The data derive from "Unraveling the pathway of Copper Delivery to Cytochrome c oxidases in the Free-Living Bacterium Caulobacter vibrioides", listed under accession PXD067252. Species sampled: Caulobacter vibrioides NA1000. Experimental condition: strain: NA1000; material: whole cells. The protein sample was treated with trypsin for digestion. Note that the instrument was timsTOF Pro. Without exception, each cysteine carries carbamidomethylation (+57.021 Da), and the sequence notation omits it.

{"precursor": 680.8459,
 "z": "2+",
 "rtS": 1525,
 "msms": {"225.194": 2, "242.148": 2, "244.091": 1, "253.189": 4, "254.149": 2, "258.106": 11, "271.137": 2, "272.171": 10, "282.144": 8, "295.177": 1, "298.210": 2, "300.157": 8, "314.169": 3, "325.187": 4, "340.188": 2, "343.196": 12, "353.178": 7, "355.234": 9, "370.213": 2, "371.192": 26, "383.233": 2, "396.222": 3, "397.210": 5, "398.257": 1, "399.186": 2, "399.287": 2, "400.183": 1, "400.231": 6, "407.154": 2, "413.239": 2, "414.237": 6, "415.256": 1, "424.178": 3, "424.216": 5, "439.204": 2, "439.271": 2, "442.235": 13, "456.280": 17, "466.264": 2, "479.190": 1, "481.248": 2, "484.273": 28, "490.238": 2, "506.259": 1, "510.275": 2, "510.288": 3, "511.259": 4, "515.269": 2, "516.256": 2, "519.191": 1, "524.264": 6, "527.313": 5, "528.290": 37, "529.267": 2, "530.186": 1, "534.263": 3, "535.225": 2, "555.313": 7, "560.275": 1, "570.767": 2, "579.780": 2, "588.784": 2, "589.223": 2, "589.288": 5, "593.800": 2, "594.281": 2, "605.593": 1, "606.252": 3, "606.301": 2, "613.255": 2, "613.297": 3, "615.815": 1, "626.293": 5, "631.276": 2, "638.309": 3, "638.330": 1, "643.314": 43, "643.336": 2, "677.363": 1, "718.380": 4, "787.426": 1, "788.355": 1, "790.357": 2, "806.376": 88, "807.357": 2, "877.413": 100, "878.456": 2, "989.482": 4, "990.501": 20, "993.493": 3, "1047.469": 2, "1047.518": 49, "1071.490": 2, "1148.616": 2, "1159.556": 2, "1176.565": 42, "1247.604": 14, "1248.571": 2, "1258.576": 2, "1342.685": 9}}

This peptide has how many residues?
Residues: 12.

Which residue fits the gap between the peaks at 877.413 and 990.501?
Subtraction gives 113.088, which matches the residue mass of leucine or isoleucine (L/I) (113.084).

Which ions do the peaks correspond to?
877.413: y7, 806.376: y6, 1047.518: y9, 643.314: y5, 1176.565: y10, 528.290: y4, 484.273: b5, 371.192: b4, 990.501: y8, 456.280: a5, 1247.604: y11, 343.196: a4, 258.106: internal-AEG, 272.171: y2, 282.144: internal-EGL-H2O, 300.157: internal-EGL, 555.313: b6, 353.178: b4-H2O, 524.264: y9 2+, 400.231: y3, 626.293: y5-NH3, 718.380: b7, 511.259: y4-NH3, 314.169: b3, 510.275: y4-H2O, 588.784: y10 2+, 407.154: internal-YDQ, 439.204: y7 2+, 466.264: b5-H2O, 242.148: internal-GLA, 579.780: y10-H2O 2+, 244.091: internal-DQ

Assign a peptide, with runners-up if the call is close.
{"IAEGLAYDQQPR": 0.99}